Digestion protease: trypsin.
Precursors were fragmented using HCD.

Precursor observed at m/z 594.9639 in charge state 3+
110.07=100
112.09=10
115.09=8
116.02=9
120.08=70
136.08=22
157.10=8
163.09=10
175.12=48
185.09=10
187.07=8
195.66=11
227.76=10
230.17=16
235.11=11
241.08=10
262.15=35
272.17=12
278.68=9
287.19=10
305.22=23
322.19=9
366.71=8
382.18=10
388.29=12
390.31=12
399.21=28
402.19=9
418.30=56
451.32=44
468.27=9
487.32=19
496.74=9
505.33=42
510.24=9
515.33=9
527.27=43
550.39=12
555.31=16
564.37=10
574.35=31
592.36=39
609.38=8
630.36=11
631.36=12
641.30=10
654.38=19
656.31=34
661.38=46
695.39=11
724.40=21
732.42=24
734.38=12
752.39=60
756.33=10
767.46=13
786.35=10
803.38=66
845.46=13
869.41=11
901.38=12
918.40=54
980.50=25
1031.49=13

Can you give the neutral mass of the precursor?
1781.870 Da, the result of (m/z minus 1.00728) times 3.

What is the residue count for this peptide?
12 residues.

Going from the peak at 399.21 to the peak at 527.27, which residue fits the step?
The peaks are 128.06 apart, matching glutamine (Q) with residue mass 128.06.

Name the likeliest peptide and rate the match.
* (tmtpro)-ISSC(cam)LDFEQHSR, probability 99%

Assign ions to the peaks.
110.07,immonium H
112.09,immonium R-NH3
120.08,immonium F
175.12,y1
262.15,y2
305.22,whole tag
382.18,y3-NH3
390.31,a1
399.21,y3
402.19,y6^2+
418.30,b1
487.32,b2-H2O
505.33,b2
510.24,y4-NH3
527.27,y4
564.37,a3
574.35,b3-H2O
592.36,b3
656.31,y5
724.40,a4
734.38,b4-H2O
752.39,b4
786.35,y6-NH3
803.38,y6
901.38,y7-NH3
918.40,y7
980.50,b6
1031.49,y8